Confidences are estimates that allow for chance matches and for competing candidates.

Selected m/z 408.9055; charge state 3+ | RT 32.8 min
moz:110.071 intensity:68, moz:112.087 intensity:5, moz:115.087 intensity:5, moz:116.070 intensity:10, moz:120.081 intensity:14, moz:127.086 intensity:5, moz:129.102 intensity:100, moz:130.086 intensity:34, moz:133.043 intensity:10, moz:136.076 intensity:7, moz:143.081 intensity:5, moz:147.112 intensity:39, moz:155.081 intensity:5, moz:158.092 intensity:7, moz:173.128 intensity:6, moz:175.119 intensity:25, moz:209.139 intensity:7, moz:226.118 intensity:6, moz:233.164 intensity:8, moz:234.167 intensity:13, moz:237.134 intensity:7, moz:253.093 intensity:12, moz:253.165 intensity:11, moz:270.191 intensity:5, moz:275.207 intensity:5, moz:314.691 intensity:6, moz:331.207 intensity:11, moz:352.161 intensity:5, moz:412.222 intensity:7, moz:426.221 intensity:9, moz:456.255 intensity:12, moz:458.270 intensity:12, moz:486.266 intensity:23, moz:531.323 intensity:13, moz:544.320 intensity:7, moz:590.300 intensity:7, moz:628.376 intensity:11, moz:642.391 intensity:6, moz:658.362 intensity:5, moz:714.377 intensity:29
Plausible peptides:
* LRSEIDHVKK: 0.99
Modifications: none
Chemical formula: C53H93N17O16
Theoretical neutral mass: 1223.6986 Da
Cleavages seen: 6 of 9
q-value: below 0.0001
Stretches of unproven order: L1-R2, S3-E4, I5-D6
Peaks accounted for: 147.112 = y1, 275.207 = y2, 270.191 = b2, 486.266 = b4, 714.377 = b6, 426.221 = b7²⁺, 129.102 = y1-H2O, 130.086 = y1-NH3, 253.165 = b2-NH3, 127.086 = b2-NH3²⁺, 458.270 = a4, 352.161 = DHV internal, 110.071 = immonium H, 112.087 = immonium R-NH3

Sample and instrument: Organisms in this study: Mycobacterium tuberculosis and Homo sapiens. Recorded for this sample: extract: FASP tryptic digest. enzyme=trypsin. Which instrument and fragmentation? Q Exactive and HCD.